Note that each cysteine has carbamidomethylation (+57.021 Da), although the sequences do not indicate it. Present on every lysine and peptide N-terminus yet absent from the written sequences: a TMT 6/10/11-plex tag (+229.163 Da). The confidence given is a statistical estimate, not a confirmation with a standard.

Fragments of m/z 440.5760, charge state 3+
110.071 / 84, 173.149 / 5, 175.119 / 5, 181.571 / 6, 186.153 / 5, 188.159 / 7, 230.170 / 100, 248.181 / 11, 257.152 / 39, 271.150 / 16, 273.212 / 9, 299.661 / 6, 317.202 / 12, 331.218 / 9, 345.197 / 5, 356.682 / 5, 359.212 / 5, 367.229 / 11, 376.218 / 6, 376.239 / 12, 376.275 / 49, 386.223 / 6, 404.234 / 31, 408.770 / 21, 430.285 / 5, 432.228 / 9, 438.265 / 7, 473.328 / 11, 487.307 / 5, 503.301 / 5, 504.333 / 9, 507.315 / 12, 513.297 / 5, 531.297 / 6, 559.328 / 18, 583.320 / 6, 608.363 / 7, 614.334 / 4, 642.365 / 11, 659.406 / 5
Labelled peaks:
* 376.275 = y1 +K
* 507.315 = y2 +M
* 608.363 = y3 +T
* 317.202 = b1 +S
* 404.234 = b2 +S
* 271.150 = b3^2 +H
* 299.661 = b4^2 +G
* 356.682 = b5^2 +N
* 386.223 = b2-H2O
* 376.239 = a2
* 513.297 = a3
* 110.071 = Imm-H
* 230.170 = tag ion
Candidate sequences:
1. SSHGNTMK (99%)
Modified residues: only the fixed ones; Intensity explained: 59%; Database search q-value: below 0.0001

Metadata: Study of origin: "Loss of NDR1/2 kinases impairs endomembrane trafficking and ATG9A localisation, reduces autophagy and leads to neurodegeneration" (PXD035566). Species: Mus musculus. The sample: strain: C57BL/6J background; material: hippocampus; time: postnatal day 20; extract: total proteome (phospho-enrichment flow-through), high-pH reversed-phase fraction; tmt mix: 5 control and 5 Ndr1/2 double knockout hippocampi; fraction: high-pH fraction 4. Peptides were produced with trypsin as the protease. For these measurements the instrument was Orbitrap Eclipse and fragmentation was done by HCD.